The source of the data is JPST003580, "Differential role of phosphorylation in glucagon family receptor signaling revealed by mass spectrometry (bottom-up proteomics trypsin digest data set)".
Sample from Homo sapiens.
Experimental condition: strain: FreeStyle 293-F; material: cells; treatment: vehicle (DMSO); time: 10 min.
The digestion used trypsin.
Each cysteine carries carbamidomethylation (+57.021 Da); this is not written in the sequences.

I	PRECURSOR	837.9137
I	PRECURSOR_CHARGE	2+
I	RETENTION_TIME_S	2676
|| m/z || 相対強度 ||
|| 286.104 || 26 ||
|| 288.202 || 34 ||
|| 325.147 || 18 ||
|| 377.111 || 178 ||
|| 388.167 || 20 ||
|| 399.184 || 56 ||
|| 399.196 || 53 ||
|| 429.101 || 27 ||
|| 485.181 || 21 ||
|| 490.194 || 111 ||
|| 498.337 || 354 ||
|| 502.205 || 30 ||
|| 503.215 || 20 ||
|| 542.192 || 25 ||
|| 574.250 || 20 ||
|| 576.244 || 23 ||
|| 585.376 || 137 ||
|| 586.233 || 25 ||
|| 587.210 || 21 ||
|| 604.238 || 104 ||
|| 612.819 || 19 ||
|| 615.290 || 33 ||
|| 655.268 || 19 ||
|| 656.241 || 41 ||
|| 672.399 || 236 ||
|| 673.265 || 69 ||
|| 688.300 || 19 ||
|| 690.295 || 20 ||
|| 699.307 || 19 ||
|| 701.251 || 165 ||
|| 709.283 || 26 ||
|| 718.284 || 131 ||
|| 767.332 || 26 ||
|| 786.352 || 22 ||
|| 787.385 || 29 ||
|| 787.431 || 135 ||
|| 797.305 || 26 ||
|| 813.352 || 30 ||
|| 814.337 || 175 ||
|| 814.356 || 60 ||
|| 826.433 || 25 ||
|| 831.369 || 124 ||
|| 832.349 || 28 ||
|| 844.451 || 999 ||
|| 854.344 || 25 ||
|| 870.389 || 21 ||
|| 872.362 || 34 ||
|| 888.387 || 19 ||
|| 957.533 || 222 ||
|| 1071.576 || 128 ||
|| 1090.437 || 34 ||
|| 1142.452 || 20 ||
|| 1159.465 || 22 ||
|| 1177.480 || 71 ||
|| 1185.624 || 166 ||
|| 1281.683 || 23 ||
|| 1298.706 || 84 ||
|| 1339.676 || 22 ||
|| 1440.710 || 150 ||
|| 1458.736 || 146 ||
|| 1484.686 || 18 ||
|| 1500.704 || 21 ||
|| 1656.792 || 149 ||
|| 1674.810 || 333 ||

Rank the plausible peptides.
SECLNNIGDSSPLIR
Confidence in the match: very strong

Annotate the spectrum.
288.202 y2+ | 377.111 b3+ | 388.167 internal CLN | 399.196 internal NNIG | 490.194 b4+ | 498.337 y4+ | 502.205 internal CLNN | 576.244 a5+ | 585.376 y5+ | 586.233 b5-H2O+ | 587.210 b5-NH3+ | 604.238 b5+ | 672.399 y6+ | 701.251 b6-NH3+ | 718.284 b6+ | 787.431 y7+ | 813.352 b7-H2O+ | 814.337 b7-NH3+ | 826.433 y8-H2O+ | 831.369 b7+ | 844.451 y8+ | 870.389 b8-H2O+ | 888.387 b8+ | 957.533 y9+ | 1071.576 y10+ | 1090.437 b10+ | 1159.465 b11-H2O+ | 1177.480 b11+ | 1185.624 y11+ | 1281.683 y12-NH3+ | 1298.706 y12+ | 1440.710 y13-H2O+ | 1458.736 y13+ | 1500.704 b14+ | 1674.810 parent+

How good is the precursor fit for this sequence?
Referenced to the computed m/z of 837.9094, the error is +5.1 ppm.